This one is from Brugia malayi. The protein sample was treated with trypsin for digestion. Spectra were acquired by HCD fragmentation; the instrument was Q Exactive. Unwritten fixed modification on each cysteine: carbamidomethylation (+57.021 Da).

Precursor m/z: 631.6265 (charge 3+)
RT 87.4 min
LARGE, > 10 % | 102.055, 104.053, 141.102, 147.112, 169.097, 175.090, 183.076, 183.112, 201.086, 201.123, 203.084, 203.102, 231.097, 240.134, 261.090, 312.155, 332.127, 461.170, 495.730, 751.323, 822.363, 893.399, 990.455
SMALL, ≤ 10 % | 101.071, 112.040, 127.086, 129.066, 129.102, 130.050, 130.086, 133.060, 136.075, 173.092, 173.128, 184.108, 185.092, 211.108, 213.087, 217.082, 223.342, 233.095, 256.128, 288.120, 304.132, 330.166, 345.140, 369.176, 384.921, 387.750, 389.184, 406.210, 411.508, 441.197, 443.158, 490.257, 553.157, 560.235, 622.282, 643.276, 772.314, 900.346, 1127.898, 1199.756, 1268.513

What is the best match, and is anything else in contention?
[Acetyl]-SAMEVTEIPAAESEQMK [0.99]

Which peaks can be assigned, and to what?
Q immonium = 101.071 | a1 = 102.055 | M immonium = 104.053 | y1-18 = 129.102 | b1 = 130.050 | y1-17 = 130.086 | internal PA-28 = 141.102 | y1 = 147.112 | internal PA = 169.097 | a2 = 173.092 | internal VT-28 = 173.128 | internal AM-28 = 175.090 | b2-18 = 183.076 | internal VT-18 = 183.112 | b2 = 201.086 | internal VT = 201.123 | internal AM = 203.084 | internal TE-28 = 203.102 | internal TE-18 = 213.087 | internal ES = 217.082 | internal TE = 231.097 | internal ME-28 = 233.095 | internal PAA = 240.134 | internal ME = 261.090 | internal AES = 288.120 | a3 = 304.132 | internal EVT-18 = 312.155 | internal EVT = 330.166 | b3 = 332.127 | internal SEQ = 345.140 | internal PAAE = 369.176 | y3-17 = 389.184 | y3 = 406.210 | b4-18 = 443.158 | b4 = 461.170 | y9^2+ = 495.730 | b5 = 560.235 | y5 = 622.282 | b6-18 = 643.276 | y6 = 751.323 | b7-18 = 772.314 | y7 = 822.363 | y8 = 893.399 | y9 = 990.455